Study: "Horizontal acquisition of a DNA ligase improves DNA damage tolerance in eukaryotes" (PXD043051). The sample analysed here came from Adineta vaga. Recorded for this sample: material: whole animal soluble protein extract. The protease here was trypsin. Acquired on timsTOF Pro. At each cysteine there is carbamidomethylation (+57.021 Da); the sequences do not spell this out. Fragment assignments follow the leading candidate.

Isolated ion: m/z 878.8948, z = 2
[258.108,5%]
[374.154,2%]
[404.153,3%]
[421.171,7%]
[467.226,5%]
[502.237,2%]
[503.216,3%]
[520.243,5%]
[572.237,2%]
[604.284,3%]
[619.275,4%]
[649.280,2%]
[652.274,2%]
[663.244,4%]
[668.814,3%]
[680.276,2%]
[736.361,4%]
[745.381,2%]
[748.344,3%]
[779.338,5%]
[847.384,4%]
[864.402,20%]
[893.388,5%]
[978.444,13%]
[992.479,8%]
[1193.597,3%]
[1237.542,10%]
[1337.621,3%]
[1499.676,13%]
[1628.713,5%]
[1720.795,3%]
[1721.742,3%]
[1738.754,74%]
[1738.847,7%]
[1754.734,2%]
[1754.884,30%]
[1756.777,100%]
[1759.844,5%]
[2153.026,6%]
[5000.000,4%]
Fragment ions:
  467.226 y3 +YER
  604.284 y4 +H
  864.402 y6 +PY
  978.444 y7 +N
  1237.542 y9 +CV
  619.275 y9++
  668.814 y10++ +V
  1499.676 y11 +Y
  1628.713 y12 +E
  258.108 b2 +QE
  421.171 b3 +Y
  520.243 b4 +V
  680.276 b5 +C
  779.338 b6 +V
  893.388 b7 +N
  847.384 y6-NH3
  404.153 b3-NH3
  502.237 b4-H2O
  503.216 b4-NH3
  663.244 b5-NH3
  652.274 a5
  1756.777 parent
ID: QEYVCVNPYHYER
Reliability: confident
Mods: only the fixed ones | Chemical formula: C78H109N21O24S | Precursor mass error: +4.3 ppm | Explained intensity: 58% | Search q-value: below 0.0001 | Neutral mass: 1755.775 Da